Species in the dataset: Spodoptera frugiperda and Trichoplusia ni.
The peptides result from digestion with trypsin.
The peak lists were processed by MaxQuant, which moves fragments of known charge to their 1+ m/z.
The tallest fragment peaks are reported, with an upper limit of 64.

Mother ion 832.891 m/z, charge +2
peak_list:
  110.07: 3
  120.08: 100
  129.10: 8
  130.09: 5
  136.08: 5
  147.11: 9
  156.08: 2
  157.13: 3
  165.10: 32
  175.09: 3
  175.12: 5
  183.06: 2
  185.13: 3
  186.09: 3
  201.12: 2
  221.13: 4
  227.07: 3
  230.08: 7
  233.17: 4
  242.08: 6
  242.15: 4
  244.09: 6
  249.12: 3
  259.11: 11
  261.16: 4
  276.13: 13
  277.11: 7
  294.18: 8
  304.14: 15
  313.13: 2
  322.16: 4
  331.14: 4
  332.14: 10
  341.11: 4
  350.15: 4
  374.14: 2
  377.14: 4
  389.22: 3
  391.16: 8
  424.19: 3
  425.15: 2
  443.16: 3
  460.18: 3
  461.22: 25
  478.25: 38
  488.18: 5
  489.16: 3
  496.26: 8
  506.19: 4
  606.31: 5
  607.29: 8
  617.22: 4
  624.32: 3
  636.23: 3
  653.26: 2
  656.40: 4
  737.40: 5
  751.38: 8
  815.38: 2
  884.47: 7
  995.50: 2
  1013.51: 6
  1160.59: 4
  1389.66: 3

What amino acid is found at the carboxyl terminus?
Lysine, K.

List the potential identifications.
#1 FQDNFEFLQW[+15.9949]FK - 0.90

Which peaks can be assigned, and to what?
[(120.08, "immonium F"), (478.25, "y3-H2O+"), (276.13, "b2+"), (259.11, "b2-NH3+"), (147.11, "y1+"), (607.29, "y4-NH3+"), (129.10, "y1-H2O+"), (391.16, "b3+"), (496.26, "y3+"), (294.18, "y2+"), (884.47, "y6+"), (230.08, "internal DN"), (1013.51, "y7+"), (244.09, "internal QD"), (737.40, "y5+"), (130.09, "y1-NH3+"), (488.18, "b4-NH3+"), (606.31, "y4-H2O+"), (233.17, "internal FL-CO"), (506.19, "internal DNFE"), (1160.59, "y8+"), (242.15, "internal LQ"), (377.14, "internal DNF"), (331.14, "internal QW[+15.9949]"), (322.16, "internal W[+15.9949]F-CO"), (261.16, "internal FL"), (350.15, "internal W[+15.9949]F"), (624.32, "y4+"), (389.22, "internal FLQ"), (424.19, "internal FEF"), (1389.66, "y10+"), (374.14, "b3-NH3+"), (995.50, "y7-H2O+")]

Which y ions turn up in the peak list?
y1, y2, y3, y4, y5, y6, y7, y8 and y10.

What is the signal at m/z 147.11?
mz=147.11; ion=y1+; description=the last residue (K), charge 1+

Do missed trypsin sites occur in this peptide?
No missed cleavages.

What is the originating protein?
SFRICE_031227 (SFRICE_031227, A0A2H1X3N4, Spodoptera frugiperda), residues 101 to 112 (other genes whose proteins hold it: 2).